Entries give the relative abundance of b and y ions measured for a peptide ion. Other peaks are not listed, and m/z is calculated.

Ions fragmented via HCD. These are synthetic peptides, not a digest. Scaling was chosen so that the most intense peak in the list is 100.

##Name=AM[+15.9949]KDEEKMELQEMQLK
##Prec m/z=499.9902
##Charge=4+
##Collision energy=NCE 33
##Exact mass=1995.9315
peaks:
Mz = 648.339, height = 100, assignment = y5+
Mz = 519.296, height = 76, assignment = y4+
Mz = 554.736, height = 68, assignment = b9++
Mz = 147.113, height = 58, assignment = y1+
Mz = 260.197, height = 52, assignment = y2+
Mz = 611.278, height = 41, assignment = b10++
Mz = 388.255, height = 26, assignment = y3+
Mz = 219.080, height = 23, assignment = b2+
Mz = 490.215, height = 16, assignment = b8++
Mz = 720.287, height = 16, assignment = b6+
Mz = 462.202, height = 11, assignment = b4+
Mz = 776.397, height = 11, assignment = y6+
Mz = 591.244, height = 10, assignment = b5+
Mz = 424.695, height = 8, assignment = b7++
Mz = 675.307, height = 8, assignment = b11++
Mz = 848.382, height = 7, assignment = b7+
Mz = 407.855, height = 6, assignment = b10+++
Mz = 739.829, height = 5, assignment = b12++
Mz = 260.152, height = 4, assignment = y4++
Mz = 347.175, height = 4, assignment = b3+
Mz = 370.160, height = 4, assignment = b9+++
Mz = 296.126, height = 3, assignment = b5++
Mz = 979.422, height = 3, assignment = b8+
Mz = 1108.465, height = 3, assignment = b9+
Mz = 360.647, height = 2, assignment = b6++
Mz = 388.702, height = 2, assignment = y6++
Mz = 450.541, height = 2, assignment = b11+++
Mz = 639.333, height = 2, assignment = y10++
Mz = 805.349, height = 2, assignment = b13++
Mz = 231.604, height = 1, assignment = b4++
Mz = 593.627, height = 1, assignment = y14+++
Mz = 642.639, height = 1, assignment = y15+++
Mz = 889.481, height = 1, assignment = y7+

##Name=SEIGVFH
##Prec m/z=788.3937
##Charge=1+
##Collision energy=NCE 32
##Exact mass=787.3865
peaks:
Mz = 303.145, height = 100, assignment = y2+
Mz = 156.077, height = 83, assignment = y1+
Mz = 387.187, height = 41, assignment = b4+
Mz = 217.082, height = 23, assignment = b2+
Mz = 459.235, height = 21, assignment = y4+
Mz = 572.319, height = 17, assignment = y5+
Mz = 486.256, height = 15, assignment = b5+
Mz = 330.166, height = 9, assignment = b3+
Mz = 402.214, height = 6, assignment = y3+
Mz = 633.324, height = 2, assignment = b6+

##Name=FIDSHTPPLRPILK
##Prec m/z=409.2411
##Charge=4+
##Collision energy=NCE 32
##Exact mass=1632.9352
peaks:
Mz = 467.316, height = 100, assignment = y8++
Mz = 147.113, height = 68, assignment = y1+
Mz = 458.602, height = 62, assignment = y12+++
Mz = 836.572, height = 54, assignment = y7+
Mz = 933.624, height = 46, assignment = y8+
Mz = 418.789, height = 40, assignment = y7++
Mz = 391.249, height = 28, assignment = y10+++
Mz = 517.840, height = 26, assignment = y9++
Mz = 420.259, height = 25, assignment = y11+++
Mz = 260.197, height = 18, assignment = y2+
Mz = 261.160, height = 13, assignment = b2+
Mz = 687.399, height = 13, assignment = y12++
Mz = 470.334, height = 12, assignment = y4+
Mz = 496.296, height = 10, assignment = y13+++
Mz = 739.519, height = 7, assignment = y6+
Mz = 586.369, height = 6, assignment = y10++
Mz = 629.885, height = 6, assignment = y11++
Mz = 1034.672, height = 6, assignment = y9+
Mz = 311.880, height = 4, assignment = y8+++
Mz = 626.435, height = 3, assignment = y5+
Mz = 300.642, height = 1, assignment = b5++
Mz = 376.187, height = 1, assignment = b3+

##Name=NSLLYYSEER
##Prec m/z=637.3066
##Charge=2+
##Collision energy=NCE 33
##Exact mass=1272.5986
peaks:
Mz = 846.363, height = 100, assignment = y6+
Mz = 959.447, height = 70, assignment = y7+
Mz = 315.166, height = 57, assignment = b3+
Mz = 683.299, height = 49, assignment = y5+
Mz = 202.082, height = 28, assignment = b2+
Mz = 175.119, height = 25, assignment = y1+
Mz = 1072.531, height = 20, assignment = y8+
Mz = 520.236, height = 18, assignment = y4+
Mz = 304.162, height = 15, assignment = y2+
Mz = 433.204, height = 6, assignment = y3+
Mz = 428.250, height = 5, assignment = b4+
Mz = 1159.563, height = 2, assignment = y9+
Mz = 591.314, height = 1, assignment = b5+

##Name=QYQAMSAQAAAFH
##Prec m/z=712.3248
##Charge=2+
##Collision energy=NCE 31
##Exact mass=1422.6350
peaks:
Mz = 156.077, height = 100, assignment = y1+
Mz = 802.384, height = 91, assignment = y8+
Mz = 1004.462, height = 71, assignment = y10+
Mz = 933.425, height = 62, assignment = y9+
Mz = 303.145, height = 54, assignment = y2+
Mz = 292.129, height = 45, assignment = b2+
Mz = 374.182, height = 42, assignment = y3+
Mz = 516.257, height = 41, assignment = y5+
Mz = 715.352, height = 36, assignment = y7+
Mz = 445.219, height = 30, assignment = y4+
Mz = 420.188, height = 29, assignment = b3+
Mz = 644.315, height = 22, assignment = y6+
Mz = 1132.520, height = 22, assignment = y11+
Mz = 491.225, height = 12, assignment = b4+

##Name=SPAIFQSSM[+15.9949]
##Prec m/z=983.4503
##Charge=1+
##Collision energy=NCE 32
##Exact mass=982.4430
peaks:
Mz = 256.129, height = 100, assignment = b3+
Mz = 369.213, height = 43, assignment = b4+
Mz = 340.117, height = 20, assignment = y3+
Mz = 516.282, height = 19, assignment = b5+
Mz = 166.053, height = 18, assignment = y1+
Mz = 253.085, height = 18, assignment = y2+
Mz = 185.092, height = 16, assignment = b2+
Mz = 644.340, height = 9, assignment = b6+
Mz = 468.176, height = 8, assignment = y4+
Mz = 615.244, height = 8, assignment = y5+
Mz = 731.372, height = 3, assignment = b7+
Mz = 728.328, height = 1, assignment = y6+